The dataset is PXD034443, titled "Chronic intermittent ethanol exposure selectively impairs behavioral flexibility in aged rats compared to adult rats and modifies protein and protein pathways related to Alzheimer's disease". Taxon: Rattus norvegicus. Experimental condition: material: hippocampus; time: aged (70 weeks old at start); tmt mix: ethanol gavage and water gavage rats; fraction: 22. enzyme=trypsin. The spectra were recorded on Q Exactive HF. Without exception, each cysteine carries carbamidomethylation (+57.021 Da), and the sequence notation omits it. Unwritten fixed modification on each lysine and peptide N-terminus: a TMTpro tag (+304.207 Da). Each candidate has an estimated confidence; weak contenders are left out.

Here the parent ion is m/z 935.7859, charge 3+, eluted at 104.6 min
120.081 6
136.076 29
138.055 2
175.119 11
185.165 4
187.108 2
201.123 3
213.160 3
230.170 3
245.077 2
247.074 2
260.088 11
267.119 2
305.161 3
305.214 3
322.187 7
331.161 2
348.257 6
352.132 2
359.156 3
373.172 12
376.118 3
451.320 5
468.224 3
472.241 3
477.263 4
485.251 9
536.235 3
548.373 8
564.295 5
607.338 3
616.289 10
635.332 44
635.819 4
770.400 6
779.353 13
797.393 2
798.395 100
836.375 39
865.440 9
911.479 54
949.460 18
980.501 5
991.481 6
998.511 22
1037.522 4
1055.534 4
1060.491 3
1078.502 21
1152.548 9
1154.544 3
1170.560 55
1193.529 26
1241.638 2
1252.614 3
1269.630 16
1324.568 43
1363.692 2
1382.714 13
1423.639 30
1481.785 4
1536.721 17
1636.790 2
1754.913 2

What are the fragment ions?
{"y1": 175.119, "y2": 322.187, "y3": 485.251, "y4": 616.289, "y5": 779.353, "y6": 836.375, "y7": 949.460, "y8": 1078.502, "y9": 1193.529, "y10": 1324.568, "y11": 1423.639, "y12": 1536.721, "b2": 477.263, "b3": 564.295, "b4": 635.332, "b5": 798.395, "b6": 911.479, "b7": 998.511, "b8": 1055.534, "b9": 1170.560, "b10": 1269.630, "b11": 1382.714, "b12": 1481.785, "y2-NH3": 305.161, "y3-NH3": 468.224, "y8-H2O": 1060.491, "b7-H2O": 980.501, "b8-H2O": 1037.522, "b9-H2O": 1152.548, "a4": 607.338, "a5": 770.400, "a10": 1241.638, "VL-CO internal": 185.165, "LS internal": 201.123, "VL internal": 213.160, "DE internal": 245.077, "MD internal": 247.074, "SGD internal": 260.088, "GYM internal": 352.132, "SGDV internal": 359.156, "LSGD internal": 373.172, "MDE internal": 376.118, "F immonium": 120.081, "Y immonium": 136.076, "cleaved tag": 305.214}

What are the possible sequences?
GDSAYLSGDVLVMDELGYMYFR
Probability: 99%

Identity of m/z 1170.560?
m/z 1170.560 corresponds to b9, i.e. the first 9 residues (GDSAYLSGD), charge 1+.

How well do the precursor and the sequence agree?
The theoretical value, m/z 935.7860, yields a relative error of -0.1 ppm.

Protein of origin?
Long-chain fatty acid transport protein 1 (Slc27a1, P97849), residues 484 to 505.